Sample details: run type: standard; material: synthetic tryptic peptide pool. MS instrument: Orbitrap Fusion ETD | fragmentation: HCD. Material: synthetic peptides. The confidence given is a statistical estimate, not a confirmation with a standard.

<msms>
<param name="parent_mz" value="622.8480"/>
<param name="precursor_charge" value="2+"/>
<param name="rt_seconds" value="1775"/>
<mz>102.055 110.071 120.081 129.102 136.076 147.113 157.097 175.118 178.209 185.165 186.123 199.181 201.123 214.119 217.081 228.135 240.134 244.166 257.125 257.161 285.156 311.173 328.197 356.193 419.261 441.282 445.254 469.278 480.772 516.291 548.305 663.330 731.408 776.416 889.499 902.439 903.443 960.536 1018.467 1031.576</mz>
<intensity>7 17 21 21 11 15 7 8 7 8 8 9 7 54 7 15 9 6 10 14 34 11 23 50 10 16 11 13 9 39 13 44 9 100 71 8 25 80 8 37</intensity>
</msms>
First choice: VNAAILDESGKK
Reliability: confident
Molecular formula: C53H93N15O19
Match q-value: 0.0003
Cleavage: one end was not made by the enzyme
Stretches of unproven order: V1-N2, S9-K11
Ions assigned: imm. E (102.055), y1-H2O (129.102), y1 (147.113), a2 (186.123), b2 (214.119), int ES (217.081), int NAA (257.125), a3 (257.161), b3 (285.156), a4 (328.197), b4 (356.193), y4 (419.261), a5 (441.282), y8 2+ (445.254), b5 (469.278), y9 2+ (480.772), y10 2+ (516.291), y5 (548.305), y6 (663.330), y7 (776.416), y8 (889.499), y9 (960.536), y10 (1031.576)